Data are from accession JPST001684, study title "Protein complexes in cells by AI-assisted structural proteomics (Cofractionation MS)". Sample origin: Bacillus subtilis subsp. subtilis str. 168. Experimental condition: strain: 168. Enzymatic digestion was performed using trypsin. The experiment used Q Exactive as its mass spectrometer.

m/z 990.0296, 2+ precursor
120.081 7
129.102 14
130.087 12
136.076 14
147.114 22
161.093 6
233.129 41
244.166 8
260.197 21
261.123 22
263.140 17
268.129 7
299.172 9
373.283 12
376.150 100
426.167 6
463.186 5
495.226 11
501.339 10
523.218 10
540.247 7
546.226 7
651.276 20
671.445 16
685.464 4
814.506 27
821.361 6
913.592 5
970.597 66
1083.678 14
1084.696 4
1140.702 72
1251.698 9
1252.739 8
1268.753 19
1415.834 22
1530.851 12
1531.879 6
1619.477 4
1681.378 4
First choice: TSPYDFQGLGVE(me)GLQILK - high
Chemical formula: C91H143N21O28
Monoisotopic mass: 1978.0411 Da
Intensity explained: 86%
Bonds covered: 12 of 17
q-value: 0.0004
Measured neutral mass: 1978.045 Da
Residues the ladder does not order: T1-Y4, G10-V11, G13-L14
Ion assignments:
m/z 147.114: y1
m/z 260.197: y2
m/z 373.283: y3
m/z 501.339: y4
m/z 671.445: y6
m/z 814.506: y7
m/z 970.597: y9
m/z 1083.678: y10
m/z 1140.702: y11
m/z 1268.753: y12
m/z 1415.834: y13
m/z 1530.851: y14
m/z 129.102: y1-18
m/z 130.087: y1-17
m/z 268.129: b3-18
m/z 546.226: b5-18
m/z 161.093: a2
m/z 233.129: int(PY-28)
m/z 261.123: int(PY)
m/z 299.172: int(QGL)
m/z 376.150: int(PYD)
m/z 426.167: int(YDF)
m/z 463.186: int(SPYD)
m/z 523.218: int(PYDF)
m/z 651.276: int(PYDFQ)
m/z 120.081: immonium F
m/z 136.076: immonium Y